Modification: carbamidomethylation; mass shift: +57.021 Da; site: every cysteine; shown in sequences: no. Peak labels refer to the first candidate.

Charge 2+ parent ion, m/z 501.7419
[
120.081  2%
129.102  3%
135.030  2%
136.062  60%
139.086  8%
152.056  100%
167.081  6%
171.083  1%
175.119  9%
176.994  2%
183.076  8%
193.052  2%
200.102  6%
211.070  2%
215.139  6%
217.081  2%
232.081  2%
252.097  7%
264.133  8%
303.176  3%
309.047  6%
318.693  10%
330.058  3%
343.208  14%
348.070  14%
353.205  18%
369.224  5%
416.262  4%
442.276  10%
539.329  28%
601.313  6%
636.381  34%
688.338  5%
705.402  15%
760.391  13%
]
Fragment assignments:
m/z 636.381: y6
m/z 539.329: y5
m/z 353.205: y7-H3PO4²⁺
m/z 705.402: y7-H3PO4
m/z 343.208: y3
m/z 442.276: y4
m/z 318.693: y6²⁺
m/z 175.119: y1
m/z 183.076: b2-NH3
m/z 200.102: b2
Top candidate: AQS(+79.97)PPVPAR [99%]
Modified residues: phosphorylation on S3
Chemical formula: C40H68N13O15P
Precursor error: -0.3 ppm
Protein match: Centrosome and spindle pole-associated protein 1 (CSPP1, Q1MSJ5)
Residues: 918-926
Species: Homo sapiens
Precursor neutral mass: 1001.469 Da
Residues the ladder does not order: A1-Q2, P7-A8

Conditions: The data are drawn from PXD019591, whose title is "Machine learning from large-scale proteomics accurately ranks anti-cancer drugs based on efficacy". The sample under study is from Homo sapiens. Experimental condition: material: cancer cell line. Digested with trypsin. Run on Q Exactive Plus.